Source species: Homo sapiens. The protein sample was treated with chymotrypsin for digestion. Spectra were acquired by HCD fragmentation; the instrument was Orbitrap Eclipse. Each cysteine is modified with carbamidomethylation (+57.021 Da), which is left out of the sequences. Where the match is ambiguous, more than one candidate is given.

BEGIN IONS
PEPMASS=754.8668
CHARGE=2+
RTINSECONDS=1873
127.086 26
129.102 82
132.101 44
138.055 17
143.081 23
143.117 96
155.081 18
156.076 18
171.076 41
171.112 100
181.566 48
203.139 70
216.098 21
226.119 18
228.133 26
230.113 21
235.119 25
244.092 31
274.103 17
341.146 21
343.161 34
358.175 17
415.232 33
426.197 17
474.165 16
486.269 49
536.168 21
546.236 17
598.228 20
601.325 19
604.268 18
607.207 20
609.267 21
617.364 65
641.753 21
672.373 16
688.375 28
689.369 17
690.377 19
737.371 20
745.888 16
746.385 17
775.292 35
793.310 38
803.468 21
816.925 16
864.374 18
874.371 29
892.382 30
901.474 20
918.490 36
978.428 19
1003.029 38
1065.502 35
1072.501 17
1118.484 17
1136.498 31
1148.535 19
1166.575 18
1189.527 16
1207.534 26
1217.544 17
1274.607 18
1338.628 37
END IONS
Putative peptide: VAGDTM(+15.99)DSVKQSAAL
Match confidence: 99%
Monoisotopic mass: 1507.7188 Da
Precursor error: +0.1 ppm
Cleavages seen: 10 of 14
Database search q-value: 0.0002
Protein: AP-2 complex subunit alpha-2 (AP2A2, O94973)
Protein positions: 156-170
Assignments:
132.101: y1
203.139: y2
617.364: y6
803.468: y8
918.490: y9
1166.575: y11
1338.628: y13
171.112: b2
228.133: b3
343.161: b4
793.310: b8
892.382: b9
1148.535: b11
901.474: y9-NH3
426.197: b5-H2O
775.292: b8-H2O
874.371: b9-H2O
1217.544: b12-H2O
609.267: b12-H2O²⁺
143.117: a2
864.374: a9
143.081: int AA
216.098: int QS
230.113: int SAA
244.092: int AGD
274.103: int GDT
358.175: int QSAA
415.232: int KQSA